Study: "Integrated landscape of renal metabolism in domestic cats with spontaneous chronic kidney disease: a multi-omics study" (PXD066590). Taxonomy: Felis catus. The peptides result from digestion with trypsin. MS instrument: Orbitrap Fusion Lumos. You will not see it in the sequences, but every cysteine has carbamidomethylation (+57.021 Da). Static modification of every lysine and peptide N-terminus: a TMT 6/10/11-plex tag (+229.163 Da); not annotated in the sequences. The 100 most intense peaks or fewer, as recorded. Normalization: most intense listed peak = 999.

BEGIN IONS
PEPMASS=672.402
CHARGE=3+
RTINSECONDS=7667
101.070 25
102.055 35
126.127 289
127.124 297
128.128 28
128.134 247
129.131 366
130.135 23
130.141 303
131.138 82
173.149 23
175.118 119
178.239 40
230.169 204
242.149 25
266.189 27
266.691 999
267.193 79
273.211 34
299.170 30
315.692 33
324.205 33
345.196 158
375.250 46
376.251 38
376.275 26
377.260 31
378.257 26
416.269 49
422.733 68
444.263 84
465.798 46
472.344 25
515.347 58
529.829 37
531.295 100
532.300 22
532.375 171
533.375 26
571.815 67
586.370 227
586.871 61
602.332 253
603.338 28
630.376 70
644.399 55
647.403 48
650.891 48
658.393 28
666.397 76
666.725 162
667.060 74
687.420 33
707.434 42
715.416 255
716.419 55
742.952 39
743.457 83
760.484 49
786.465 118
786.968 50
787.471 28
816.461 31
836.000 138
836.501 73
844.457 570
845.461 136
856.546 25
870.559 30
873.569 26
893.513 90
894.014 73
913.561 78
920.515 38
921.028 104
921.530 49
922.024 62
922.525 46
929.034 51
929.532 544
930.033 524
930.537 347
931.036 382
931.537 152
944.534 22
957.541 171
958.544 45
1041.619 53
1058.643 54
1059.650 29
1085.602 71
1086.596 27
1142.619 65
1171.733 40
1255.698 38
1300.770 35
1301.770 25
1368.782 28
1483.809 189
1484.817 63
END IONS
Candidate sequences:
- DVSALELQGLIDKR - 0.99
Modified residues: only the fixed ones | Elemental formula: C83[13C]8H157N21[15N]2O27 | Theoretical neutral mass: 2014.1828 Da | Backbone bonds with an ion: 13 of 13 | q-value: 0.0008 | Protein: Vitamin D-binding protein (GC, A0ABI7XRM3) | Protein positions: 432-445 | Measured neutral mass: 2014.184 Da | Cleavage: one end was not made by the enzyme | Residues whose order the peaks leave open: none
Ions assigned: 101.070 = imm(Q), 102.055 = imm(E), 126.127 = reporter, 127.124 = reporter, 128.128 = reporter, 128.134 = reporter, 129.131 = reporter, 130.135 = reporter, 130.141 = reporter, 131.138 = reporter, 175.118 = y1, 230.169 = whole tag, 242.149 = internal-LQ, 266.691 = y2(2+), 267.193 = y2(2+) M+1, 299.170 = internal-LQG, 315.692 = y3-17(2+), 324.205 = y3(2+), 345.196 = b1, 416.269 = a2, 444.263 = b2, 465.798 = y6(2+), 515.347 = y2-17, 529.829 = y7(2+), 531.295 = b3, 532.300 = b3 M+1, 532.375 = y2, 533.375 = y2 M+1, 586.370 = y8(2+), 586.871 = y8(2+) M+1, 602.332 = b4, 603.338 = b4 M+1, 630.376 = y3-17, 647.403 = y3, 650.891 = y9(2+), 666.397 = precursor-18(3+), 666.725 = precursor-17(3+), 667.060 = precursor-17(3+) M+1, 687.420 = a5, 707.434 = y10(2+), 715.416 = b5, 716.419 = b5 M+1, 742.952 = y11(2+), 743.457 = y4-17, 760.484 = y4, 786.465 = y12(2+), 786.968 = y12(2+) M+1, 787.471 = y12(2+) M+2, 816.461 = a6, 836.000 = y13(2+), 836.501 = y13(2+) M+1, 844.457 = b6, 845.461 = b6 M+1, 856.546 = y5-17, 873.569 = y5, 913.561 = y6-17, 957.541 = b7, 958.544 = b7 M+1, 1041.619 = y7-17, 1058.643 = y7, 1059.650 = y7 M+1, 1085.602 = b8, 1086.596 = b8 M+1, 1142.619 = b9, 1171.733 = y8, 1255.698 = b10, 1300.770 = y9, 1301.770 = y9 M+1, 1368.782 = b11, 1483.809 = b12, 1484.817 = b12 M+1